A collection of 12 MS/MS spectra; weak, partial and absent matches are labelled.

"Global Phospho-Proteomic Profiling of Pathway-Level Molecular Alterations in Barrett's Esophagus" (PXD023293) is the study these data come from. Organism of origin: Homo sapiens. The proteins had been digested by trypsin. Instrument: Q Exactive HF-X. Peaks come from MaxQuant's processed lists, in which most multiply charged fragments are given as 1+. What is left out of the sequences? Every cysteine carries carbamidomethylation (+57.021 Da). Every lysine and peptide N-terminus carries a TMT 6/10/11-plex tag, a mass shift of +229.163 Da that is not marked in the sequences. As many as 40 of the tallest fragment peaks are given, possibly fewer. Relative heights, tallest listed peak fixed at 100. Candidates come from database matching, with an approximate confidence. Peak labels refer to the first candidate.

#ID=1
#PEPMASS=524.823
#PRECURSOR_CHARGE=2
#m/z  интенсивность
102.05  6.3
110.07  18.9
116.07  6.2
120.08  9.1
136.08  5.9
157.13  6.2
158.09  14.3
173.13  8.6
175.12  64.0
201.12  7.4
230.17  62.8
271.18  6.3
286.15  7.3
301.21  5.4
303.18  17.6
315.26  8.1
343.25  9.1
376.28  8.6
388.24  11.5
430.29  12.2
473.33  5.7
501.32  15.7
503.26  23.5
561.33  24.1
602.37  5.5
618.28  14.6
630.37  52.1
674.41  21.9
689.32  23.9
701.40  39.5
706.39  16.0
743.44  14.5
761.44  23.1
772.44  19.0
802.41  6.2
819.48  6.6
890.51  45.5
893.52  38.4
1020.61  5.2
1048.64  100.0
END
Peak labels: precursor at 1048.64, y1 at 175.12, whole tag at 230.17, b3 at 561.33, b5 at 761.44, b4 at 674.41, y6 at 706.39, b5-H2O at 743.44, y1-NH3 at 158.09, b2 at 430.29, b1 at 343.25, a1 at 315.26, y2-NH3 at 271.18
Putative peptide: LSMLSIR - 99%
Formula: C43[13C]4H86N11[15N]O12S | Share of listed intensity explained: 47% | Backbone bonds with an ion: 6 of 6 | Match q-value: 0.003 | Order not fixed by the main ion series: none

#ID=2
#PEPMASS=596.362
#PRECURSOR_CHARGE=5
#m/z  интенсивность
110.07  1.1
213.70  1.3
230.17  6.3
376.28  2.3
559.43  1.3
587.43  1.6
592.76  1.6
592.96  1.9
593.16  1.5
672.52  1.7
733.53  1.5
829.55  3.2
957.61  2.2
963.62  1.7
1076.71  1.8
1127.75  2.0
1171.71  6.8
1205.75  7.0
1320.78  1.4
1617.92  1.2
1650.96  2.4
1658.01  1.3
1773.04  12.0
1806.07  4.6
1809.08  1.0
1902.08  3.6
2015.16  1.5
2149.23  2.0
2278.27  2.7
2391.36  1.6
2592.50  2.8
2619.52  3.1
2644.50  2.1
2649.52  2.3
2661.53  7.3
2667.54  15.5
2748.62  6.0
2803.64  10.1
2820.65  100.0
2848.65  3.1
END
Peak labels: b9 at 1773.04, y6 at 1205.75, b6 at 1171.71, whole tag at 230.17, b10 at 1902.08, b3 at 829.55, y13 at 2278.27, y1 at 376.28, b4 at 957.61, y12 at 2149.23, precursor-NH3(5+) at 592.96, y5 at 1076.71, y4 at 963.62, a2 at 672.52, y14 at 2391.36, precursor-H2O(5+) at 592.76, b1 at 587.43, y2 at 733.53, precursor-NH3(5+)+i at 593.16, b11 at 2015.16, y7 at 1320.78, b8 at 1658.01, a1 at 559.43
Putative peptide: KIEQVDKEDEITEKK - 99%
Formula: C118[13C]20H234N25[15N]5O40 | Share of listed intensity explained: 29% | Backbone bonds with an ion: 11 of 14 | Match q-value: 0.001 | Order not fixed by the main ion series: V5-D6, K7-E8, T12-E13

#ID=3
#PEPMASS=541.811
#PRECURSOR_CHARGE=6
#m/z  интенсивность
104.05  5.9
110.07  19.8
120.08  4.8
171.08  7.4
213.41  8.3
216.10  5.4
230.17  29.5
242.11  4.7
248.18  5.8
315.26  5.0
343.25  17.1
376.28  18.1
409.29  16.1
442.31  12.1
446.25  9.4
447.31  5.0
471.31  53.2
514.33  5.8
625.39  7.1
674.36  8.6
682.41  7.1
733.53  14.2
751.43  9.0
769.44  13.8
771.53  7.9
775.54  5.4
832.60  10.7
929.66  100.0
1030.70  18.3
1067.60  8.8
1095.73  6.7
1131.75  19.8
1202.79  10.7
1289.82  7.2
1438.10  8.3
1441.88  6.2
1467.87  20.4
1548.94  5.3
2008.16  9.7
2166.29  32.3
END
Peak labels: y4 at 929.66, b2 at 471.31, whole tag at 230.17, y6 at 1131.75, y5 at 1030.70, y1 at 376.28, b1 at 343.25, y2 at 733.53, b6 at 769.44, y7 at 1202.79, y3 at 832.60, b6-H2O at 751.43, b9 at 1067.60, y8 at 1289.82, b4 at 625.39, b5 at 682.41, int(NT) at 216.10, y11 at 1548.94, a1 at 315.26
Putative peptide: LQPGGSLNANTSNTIASTSATTPVKK - 99%
Formula: C131[13C]12H244N35[15N]3O46 | Share of listed intensity explained: 63% | Backbone bonds with an ion: 15 of 25 | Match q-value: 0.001 | Order not fixed by the main ion series: P3-G4, L7-A9, N10-I15, A16-T18

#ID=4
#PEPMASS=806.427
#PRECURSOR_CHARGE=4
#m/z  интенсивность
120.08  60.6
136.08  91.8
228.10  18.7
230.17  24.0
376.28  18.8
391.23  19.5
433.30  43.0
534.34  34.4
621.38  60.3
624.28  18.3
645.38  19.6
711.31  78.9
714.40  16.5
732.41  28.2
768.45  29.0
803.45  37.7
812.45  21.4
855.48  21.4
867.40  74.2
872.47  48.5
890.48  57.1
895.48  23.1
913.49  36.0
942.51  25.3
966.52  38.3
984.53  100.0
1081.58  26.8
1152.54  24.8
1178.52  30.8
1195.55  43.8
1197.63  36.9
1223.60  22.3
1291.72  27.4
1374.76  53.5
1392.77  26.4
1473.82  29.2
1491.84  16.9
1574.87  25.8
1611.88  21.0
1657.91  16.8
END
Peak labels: b7 at 984.53, immonium F at 120.08, y8 at 890.48, y8-H2O at 872.47, b7-H2O at 966.52, y11-H2O at 1473.82, whole tag at 230.17, y11 at 1491.84, y13-H2O at 1657.91
Putative peptide: NPVVMVDEIM[+15.9949]SSSPPKFTFPEAGLR - 40% / LQQVMHAADPLEIQADVHWTHIRER - 10% / NPVVM[+15.9949]VDEIMSSSPPKFTFPEAGLR - 5%

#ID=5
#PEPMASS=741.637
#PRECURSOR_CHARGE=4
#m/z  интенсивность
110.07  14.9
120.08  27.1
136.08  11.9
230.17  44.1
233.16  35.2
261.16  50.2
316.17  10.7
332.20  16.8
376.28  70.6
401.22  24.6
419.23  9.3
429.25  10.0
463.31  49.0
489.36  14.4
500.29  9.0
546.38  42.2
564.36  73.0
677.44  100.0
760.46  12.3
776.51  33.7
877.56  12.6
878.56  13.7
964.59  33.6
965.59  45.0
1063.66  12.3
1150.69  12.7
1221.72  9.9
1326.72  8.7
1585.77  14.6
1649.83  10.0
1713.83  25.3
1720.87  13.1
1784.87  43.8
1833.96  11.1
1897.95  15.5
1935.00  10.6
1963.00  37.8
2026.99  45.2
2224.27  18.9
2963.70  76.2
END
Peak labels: y1 at 376.28, b16 at 2026.99, whole tag at 230.17, b14 at 1784.87, y3 at 546.38, b16-CH4SO at 1963.00, b13 at 1713.83, b15 at 1897.95, b12 at 1585.77, y2 at 489.36, b14-CH4SO at 1720.87, y5-CH4SO at 760.46, b15-CH4SO at 1833.96, b13-CH4SO at 1649.83
Putative peptide: EIEM[+15.9949]ASEERPPAQALEIM[+15.9949]MGLK - 45% / EIEM[+15.9949]ASEERPPAQALEIMM[+15.9949]GLK - 40%
The site of the modification is ambiguous.

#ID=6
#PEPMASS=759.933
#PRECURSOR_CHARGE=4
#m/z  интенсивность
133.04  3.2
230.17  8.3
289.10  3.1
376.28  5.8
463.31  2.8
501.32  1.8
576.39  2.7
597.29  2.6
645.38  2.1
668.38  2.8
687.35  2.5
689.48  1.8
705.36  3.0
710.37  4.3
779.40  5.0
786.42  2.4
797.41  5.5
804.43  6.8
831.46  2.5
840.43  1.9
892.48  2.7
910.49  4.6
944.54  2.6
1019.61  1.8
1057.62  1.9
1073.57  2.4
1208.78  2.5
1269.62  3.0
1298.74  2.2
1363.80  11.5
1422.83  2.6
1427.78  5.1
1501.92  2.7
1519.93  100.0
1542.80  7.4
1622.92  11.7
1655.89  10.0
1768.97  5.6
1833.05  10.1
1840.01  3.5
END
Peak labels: y11 at 1622.92, y13 at 1833.05, whole tag at 230.17, b6 at 804.43, y1 at 376.28, b5 at 705.36, b5-H2O at 687.35, y7 at 1208.78, b9-H2O at 1073.57, b6-H2O at 786.42
Putative peptide: TGESTVLSSIPLPSDDFKGTGIK - 90%
Formula: C127[13C]12H229N28[15N]3O43 | Share of listed intensity explained: 21% | Backbone bonds with an ion: 6 of 22 | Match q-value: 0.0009 | Order not fixed by the main ion series: T1-T5, L7-I10, P11-L12, P13-D16, F17-I22

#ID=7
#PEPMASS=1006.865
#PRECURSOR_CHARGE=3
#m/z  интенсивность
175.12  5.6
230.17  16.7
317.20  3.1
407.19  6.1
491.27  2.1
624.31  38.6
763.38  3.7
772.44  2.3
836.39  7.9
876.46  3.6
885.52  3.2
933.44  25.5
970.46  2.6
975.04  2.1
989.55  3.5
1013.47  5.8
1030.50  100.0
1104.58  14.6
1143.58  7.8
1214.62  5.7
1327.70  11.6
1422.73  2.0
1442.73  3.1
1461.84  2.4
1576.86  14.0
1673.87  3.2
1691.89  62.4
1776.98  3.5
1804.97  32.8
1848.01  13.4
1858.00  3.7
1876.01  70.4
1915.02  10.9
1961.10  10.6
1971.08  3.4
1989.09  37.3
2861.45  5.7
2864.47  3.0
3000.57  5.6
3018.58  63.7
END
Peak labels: y10 at 1030.50, b14 at 1876.01, precursor at 3018.58, b12 at 1691.89, y6 at 624.31, b15 at 1989.09, b13 at 1804.97, y9 at 933.44, whole tag at 230.17, b9 at 1104.58, b11 at 1576.86, a14 at 1848.01, y13 at 1327.70, y16 at 1915.02, a15 at 1961.10, y8 at 836.39, y11 at 1143.58, int(PPPD) at 407.19, y10-NH3 at 1013.47, y12 at 1214.62, y1 at 175.12, b6 at 763.38, b14-H2O at 1858.00, b7 at 876.46, b8 at 989.55, a13 at 1776.98, b15-H2O at 1971.08, b12-H2O at 1673.87, b1 at 317.20, y14 at 1442.73, b10 at 1461.84, b3 at 491.27, b24(2+) at 1422.73
Putative peptide: SSSTGNLLDKDDLAIPPPDYGAASR - 99%
Formula: C125[13C]8H214N32[15N]2O45 | Share of listed intensity explained: 96% | Backbone bonds with an ion: 16 of 24 | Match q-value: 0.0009 | Order not fixed by the main ion series: T4-N6, P18-D19, Y20-S24

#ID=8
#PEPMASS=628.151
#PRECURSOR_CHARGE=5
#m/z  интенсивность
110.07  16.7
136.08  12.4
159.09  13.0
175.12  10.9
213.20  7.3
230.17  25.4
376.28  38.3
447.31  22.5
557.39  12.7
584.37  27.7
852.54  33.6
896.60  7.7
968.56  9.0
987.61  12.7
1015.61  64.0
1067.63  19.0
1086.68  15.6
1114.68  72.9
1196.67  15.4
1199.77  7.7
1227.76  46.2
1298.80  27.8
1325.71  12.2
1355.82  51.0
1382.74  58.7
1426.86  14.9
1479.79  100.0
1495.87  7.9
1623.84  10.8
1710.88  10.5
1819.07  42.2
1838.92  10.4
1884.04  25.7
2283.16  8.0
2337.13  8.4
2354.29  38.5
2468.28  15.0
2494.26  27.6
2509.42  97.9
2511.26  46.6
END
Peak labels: y14 at 1479.79, b5 at 1114.68, b4 at 1015.61, y13 at 1382.74, b8 at 1355.82, b6 at 1227.76, b3 at 852.54, b7 at 1298.80, whole tag at 230.17, y10 at 1067.63, immonium H at 110.07, a5 at 1086.68, y11 at 1196.67, b9 at 1426.86, a4 at 987.61, immonium Y at 136.08, y12 at 1325.71, y1 at 175.12, y16 at 1623.84, y17 at 1710.88, y9 at 968.56, b10-H2O at 1495.87, a6 at 1199.77
Putative peptide: KQHYVLAGASGSPGEEVAIRPSTAPR - 99%
Formula: C132[13C]8H228N38[15N]2O41 | Share of listed intensity explained: 59% | Backbone bonds with an ion: 15 of 25 | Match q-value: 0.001 | Order not fixed by the main ion series: K1-H3, G11-S12, A18-P25

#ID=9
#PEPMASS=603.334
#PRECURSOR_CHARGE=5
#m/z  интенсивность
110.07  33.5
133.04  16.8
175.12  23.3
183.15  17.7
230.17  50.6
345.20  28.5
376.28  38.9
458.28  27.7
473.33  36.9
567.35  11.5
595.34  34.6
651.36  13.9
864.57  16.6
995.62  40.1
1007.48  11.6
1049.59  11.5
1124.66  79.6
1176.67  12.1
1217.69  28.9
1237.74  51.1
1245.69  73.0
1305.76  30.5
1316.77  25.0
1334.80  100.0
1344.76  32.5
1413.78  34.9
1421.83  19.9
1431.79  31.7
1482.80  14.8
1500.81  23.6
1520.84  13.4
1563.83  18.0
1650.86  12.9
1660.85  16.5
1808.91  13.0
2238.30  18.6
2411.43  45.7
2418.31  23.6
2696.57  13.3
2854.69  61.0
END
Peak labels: y7 at 1334.80, y5 at 1124.66, b9 at 1245.69, y6 at 1237.74, whole tag at 230.17, y4 at 995.62, y1 at 376.28, b11-H2O at 1413.78, b3 at 595.34, immonium H at 110.07, b10 at 1344.76, b11 at 1431.79, a9 at 1217.69, b1 at 345.20, b2 at 458.28, a10 at 1316.77, y17 at 2418.31, y8 at 1421.83, immonium C(cam) at 133.04, y3 at 864.57, b13-H2O at 1660.85, int(PARPTQ) at 651.36, a3 at 567.35
Putative peptide: DLHPARPTQVSCSPLEMMKK - 99%
Formula: C122[13C]12H225N32[15N]3O36S3 | Share of listed intensity explained: 69% | Backbone bonds with an ion: 13 of 19 | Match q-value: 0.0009 | Order not fixed by the main ion series: P4-Q9, M18-K19

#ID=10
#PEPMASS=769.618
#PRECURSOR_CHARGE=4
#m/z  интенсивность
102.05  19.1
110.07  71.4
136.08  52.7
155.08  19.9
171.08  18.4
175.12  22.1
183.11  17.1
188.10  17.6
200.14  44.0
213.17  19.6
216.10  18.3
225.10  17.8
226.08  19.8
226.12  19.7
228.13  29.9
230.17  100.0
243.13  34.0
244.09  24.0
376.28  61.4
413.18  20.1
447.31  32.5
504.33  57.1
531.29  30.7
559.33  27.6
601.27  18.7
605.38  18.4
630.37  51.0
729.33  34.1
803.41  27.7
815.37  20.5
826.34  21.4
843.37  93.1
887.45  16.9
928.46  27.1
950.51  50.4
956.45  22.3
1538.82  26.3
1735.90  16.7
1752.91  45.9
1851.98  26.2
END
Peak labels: whole tag at 230.17, immonium Y at 136.08, b4 at 630.37, y5 at 531.29, b3 at 559.33, y1 at 175.12, immonium E at 102.05, b6 at 887.45
Putative peptide: VTEAPCYPGAPSTEASGQTGPQEPTSAR - 60%

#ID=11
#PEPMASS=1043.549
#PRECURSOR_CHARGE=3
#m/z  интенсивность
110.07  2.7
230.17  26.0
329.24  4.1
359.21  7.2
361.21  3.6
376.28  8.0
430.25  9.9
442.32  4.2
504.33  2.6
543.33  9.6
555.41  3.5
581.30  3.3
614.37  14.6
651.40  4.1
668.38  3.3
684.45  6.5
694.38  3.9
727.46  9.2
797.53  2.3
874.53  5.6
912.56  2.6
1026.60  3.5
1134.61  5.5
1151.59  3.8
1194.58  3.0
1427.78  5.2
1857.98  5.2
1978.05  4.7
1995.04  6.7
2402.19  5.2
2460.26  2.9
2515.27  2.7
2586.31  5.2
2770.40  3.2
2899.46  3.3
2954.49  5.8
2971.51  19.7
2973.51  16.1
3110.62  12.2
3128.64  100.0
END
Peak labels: precursor at 3128.64, whole tag at 230.17, b4 at 614.37, b2 at 430.25, b3 at 543.33, b5 at 727.46, y1 at 376.28, b1 at 359.21, y12 at 1995.04, b6 at 874.53, b8 at 1134.61, y17 at 2586.31, y15 at 2402.19, y11 at 1857.98, b13 at 1978.05, y3 at 651.40, y7 at 1151.59, immonium H at 110.07, y16 at 2515.27, y2 at 504.33
Putative peptide: EAIAIFMEHSFKDENQEFQK - 99%
Formula: C133[13C]12H221N30[15N]3O41S | Share of listed intensity explained: 68% | Backbone bonds with an ion: 12 of 19 | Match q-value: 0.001 | Order not fixed by the main ion series: M7-E8, S10-D13, E14-E17

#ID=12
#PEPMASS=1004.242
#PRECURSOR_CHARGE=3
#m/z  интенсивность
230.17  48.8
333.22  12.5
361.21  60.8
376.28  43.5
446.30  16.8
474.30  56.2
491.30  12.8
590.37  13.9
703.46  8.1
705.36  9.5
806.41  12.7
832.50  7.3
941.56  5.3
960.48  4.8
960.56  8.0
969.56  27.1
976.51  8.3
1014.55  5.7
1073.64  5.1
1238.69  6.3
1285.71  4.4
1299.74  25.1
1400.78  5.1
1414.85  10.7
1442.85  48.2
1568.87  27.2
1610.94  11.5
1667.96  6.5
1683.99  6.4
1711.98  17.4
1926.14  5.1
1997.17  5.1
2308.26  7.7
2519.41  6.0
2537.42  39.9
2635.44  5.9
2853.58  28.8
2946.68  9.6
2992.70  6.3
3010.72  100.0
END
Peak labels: precursor at 3010.72, b1 at 361.21, b2 at 474.30, whole tag at 230.17, b10 at 1442.85, y1 at 376.28, y20 at 2537.42, y12 at 1568.87, y9 at 1299.74, b13 at 1711.98, a2 at 446.30, y3 at 590.37, y2 at 491.30, a1 at 333.22, b12 at 1610.94, a10 at 1414.85, y4 at 703.46, y6 at 960.56, b18 at 2308.26, y5 at 832.50, a13 at 1683.99, y20-H2O at 2519.41, b21 at 2635.44, b8 at 1014.55, y7 at 1073.64, y14 at 1997.17, y10 at 1400.78, y13 at 1926.14
Putative peptide: MIPGGLSEAKPATPEIQEIVDK - 99%
Formula: C126[13C]12H231N28[15N]3O40S | Share of listed intensity explained: 83% | Backbone bonds with an ion: 14 of 21 | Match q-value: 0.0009 | Order not fixed by the main ion series: P3-E8, P11-A12, P14-E15